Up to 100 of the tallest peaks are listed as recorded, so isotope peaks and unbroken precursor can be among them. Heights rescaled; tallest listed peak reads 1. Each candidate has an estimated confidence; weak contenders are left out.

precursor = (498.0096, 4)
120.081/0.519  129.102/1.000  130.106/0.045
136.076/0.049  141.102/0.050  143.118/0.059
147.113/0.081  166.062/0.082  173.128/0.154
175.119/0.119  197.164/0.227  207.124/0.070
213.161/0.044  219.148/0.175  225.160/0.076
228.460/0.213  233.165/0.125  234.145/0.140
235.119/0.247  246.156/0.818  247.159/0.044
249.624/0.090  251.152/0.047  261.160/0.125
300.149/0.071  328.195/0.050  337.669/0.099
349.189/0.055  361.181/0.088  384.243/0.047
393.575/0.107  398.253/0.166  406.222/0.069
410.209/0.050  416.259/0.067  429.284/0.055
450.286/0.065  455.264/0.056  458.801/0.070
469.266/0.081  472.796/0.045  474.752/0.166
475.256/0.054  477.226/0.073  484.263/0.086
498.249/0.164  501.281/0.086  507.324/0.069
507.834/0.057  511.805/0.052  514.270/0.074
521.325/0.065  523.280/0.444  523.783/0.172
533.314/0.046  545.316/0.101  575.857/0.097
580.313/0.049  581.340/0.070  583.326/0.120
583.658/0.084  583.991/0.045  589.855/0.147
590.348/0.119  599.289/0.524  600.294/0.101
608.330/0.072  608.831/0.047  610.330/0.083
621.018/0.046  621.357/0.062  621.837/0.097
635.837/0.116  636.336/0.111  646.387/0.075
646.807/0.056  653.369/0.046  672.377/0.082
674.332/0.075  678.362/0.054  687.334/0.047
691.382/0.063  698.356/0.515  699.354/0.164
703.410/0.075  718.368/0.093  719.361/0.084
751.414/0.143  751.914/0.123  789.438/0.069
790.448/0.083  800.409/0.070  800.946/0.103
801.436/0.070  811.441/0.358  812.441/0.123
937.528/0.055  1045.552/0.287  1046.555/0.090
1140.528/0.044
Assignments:
m/z 147.113: y1 +K
m/z 234.145: y2 +S
m/z 477.226: y5 +GAD
m/z 719.361: y7 +LE
m/z 687.334: y13^2
m/z 398.253: b3 +RLQ
m/z 545.316: b4 +F
m/z 1045.552: b9
m/z 523.280: b9^2
m/z 349.189: b9^3
m/z 635.837: b11^2 +PQ
m/z 129.102: y1-H2O
m/z 514.270: b9-H2O^2
m/z 120.081: Imm-F
m/z 130.106: y1-H2O iso1
m/z 523.783: b9^2 iso1
m/z 636.336: b11^2 iso1
m/z 1046.555: b9 iso1
Top hit: RLQFAESRGPQLEGADSK - 90%
PTMs: none; Monoisotopic mass: 1988.0076 Da; Precursor mass error: +0.9 ppm; Explained intensity: 29%; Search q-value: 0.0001; Source protein: Centrosomal protein of 290 kDa (CEP290, O15078); Position in protein: 2247-2264; Precursor neutral mass: 1988.009 Da; Order not fixed by the main ion series: R1-Q3, E6-G9, P10-Q11, L12-E13, G14-D16
Likely interfering peptide: KIFVGTKGIPHLVTHDAR, charge 4, m/z 498.04; its peaks: y1 175.119, y2 246.156, y3 361.181, y5 599.289, b6 646.387, y6 698.356, y7 811.441

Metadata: The sample material stems from Homo sapiens. Experimental condition: strain: HEK-293T; material: nuclear extract; extract: mNeonGreen-Trap immunoprecipitation. The enzyme used for digestion was trypsin. Data were collected with HCD fragmentation on Orbitrap Exploris 480.